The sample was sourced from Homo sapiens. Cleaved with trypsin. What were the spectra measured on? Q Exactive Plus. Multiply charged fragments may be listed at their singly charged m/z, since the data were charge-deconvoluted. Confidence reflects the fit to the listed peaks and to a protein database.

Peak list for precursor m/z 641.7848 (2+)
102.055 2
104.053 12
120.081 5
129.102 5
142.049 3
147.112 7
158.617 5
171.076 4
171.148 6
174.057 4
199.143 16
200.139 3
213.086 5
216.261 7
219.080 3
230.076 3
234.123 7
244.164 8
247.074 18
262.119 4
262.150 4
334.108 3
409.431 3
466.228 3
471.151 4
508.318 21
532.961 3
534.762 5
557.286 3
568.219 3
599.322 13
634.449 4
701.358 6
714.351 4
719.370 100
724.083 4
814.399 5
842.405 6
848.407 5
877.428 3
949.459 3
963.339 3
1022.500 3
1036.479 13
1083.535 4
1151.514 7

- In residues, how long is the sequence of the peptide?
  Residue count: 11.

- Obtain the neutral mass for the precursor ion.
  Multiplying (m/z − 1.00728) by 2 gives a neutral mass of 1281.555 Da.

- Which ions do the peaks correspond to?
  y1 +K (147.112), y6 (719.370), y7 +E (848.407), y8 +T (949.459), y9 +S (1036.479), y10 +D (1151.514), b2 +MD (247.074), b3 +S (334.108), y1-H2O (129.102), y6-H2O (701.358), y8-H2O 2+ (466.228), a2 (219.080), immonium E (102.055), immonium M (104.053)

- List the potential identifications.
  MDSTEPPYSQK
Confidence: confident, 99%